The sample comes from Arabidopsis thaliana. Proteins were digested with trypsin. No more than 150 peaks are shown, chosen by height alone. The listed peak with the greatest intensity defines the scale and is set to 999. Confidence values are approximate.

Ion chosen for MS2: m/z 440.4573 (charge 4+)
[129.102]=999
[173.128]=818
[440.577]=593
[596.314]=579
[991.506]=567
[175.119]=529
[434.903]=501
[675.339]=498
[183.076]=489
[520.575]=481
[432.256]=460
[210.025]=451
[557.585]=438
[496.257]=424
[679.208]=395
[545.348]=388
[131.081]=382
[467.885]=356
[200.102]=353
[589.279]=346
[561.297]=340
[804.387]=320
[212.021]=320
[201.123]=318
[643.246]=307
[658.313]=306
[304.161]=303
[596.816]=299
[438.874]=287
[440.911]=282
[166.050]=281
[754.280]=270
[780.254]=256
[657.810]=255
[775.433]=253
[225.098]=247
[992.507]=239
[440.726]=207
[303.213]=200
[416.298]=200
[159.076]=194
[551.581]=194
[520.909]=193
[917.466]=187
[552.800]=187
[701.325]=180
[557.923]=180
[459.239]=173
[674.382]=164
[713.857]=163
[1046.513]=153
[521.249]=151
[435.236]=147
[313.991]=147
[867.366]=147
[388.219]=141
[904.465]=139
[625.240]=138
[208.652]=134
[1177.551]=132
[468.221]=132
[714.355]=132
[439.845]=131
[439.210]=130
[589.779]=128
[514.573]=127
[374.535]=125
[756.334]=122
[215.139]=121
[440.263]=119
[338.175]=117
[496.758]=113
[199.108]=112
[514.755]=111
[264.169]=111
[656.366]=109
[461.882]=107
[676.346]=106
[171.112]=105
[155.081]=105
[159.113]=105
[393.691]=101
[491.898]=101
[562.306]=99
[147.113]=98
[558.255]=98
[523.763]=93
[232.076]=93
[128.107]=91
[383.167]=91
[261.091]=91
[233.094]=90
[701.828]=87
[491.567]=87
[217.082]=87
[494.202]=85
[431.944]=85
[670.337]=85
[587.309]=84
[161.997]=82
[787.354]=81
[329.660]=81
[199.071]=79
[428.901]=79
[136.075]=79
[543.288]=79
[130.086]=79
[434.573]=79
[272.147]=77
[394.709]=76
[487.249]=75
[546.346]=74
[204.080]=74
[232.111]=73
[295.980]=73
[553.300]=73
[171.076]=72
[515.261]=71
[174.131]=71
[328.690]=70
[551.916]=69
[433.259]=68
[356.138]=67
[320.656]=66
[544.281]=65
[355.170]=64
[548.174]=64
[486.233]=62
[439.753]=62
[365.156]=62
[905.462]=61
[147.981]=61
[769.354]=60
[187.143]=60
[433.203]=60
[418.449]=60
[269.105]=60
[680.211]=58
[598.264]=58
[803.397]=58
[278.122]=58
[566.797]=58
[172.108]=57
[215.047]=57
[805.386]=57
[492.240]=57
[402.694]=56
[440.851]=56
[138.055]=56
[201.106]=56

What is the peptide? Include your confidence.
AQSASHMELENEKER (near certain)

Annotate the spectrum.
  172.11 a2
  175.12 y1
  183.08 b2-NH3
  200.10 b2
  201.11 b2 isotope
  272.15 y4-H2O++
  304.16 y2
  329.66 y5-NH3++
  338.18 y5++
  356.14 internal SHM
  383.17 internal SASH
  393.69 y6-H2O++
  402.69 y6++
  432.26 y3
  433.26 y3 isotope
  459.24 y7++
  467.89 y11+++
  468.22 y11+++ isotope
  491.57 y12+++
  491.90 y12+++ isotope
  514.76 y8-H2O++
  515.26 y8-H2O++ isotope
  520.58 y13+++
  520.91 y13+++ isotope
  523.76 y8++
  543.29 y4-H2O
  561.30 y4
  589.28 y9++
  589.78 y9++ isotope
  657.81 y10++
  658.31 y5-NH3
  675.34 y5
  676.35 y5 isotope
  701.33 y11++
  701.83 y11++ isotope
  787.35 y6-NH3
  804.39 y6
  805.39 y6 isotope
  917.47 y7
  1046.51 y8
  1177.55 y9

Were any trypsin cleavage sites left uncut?
No cut occurred after K13, so the count is 1.

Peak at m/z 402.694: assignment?
That's y6++ at m/z 402.694, in other words the last 6 residues (ENEKER), charge 2+.

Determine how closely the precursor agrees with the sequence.
Error -0.1 ppm vs. calculated m/z 440.4573.

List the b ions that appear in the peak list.
b2.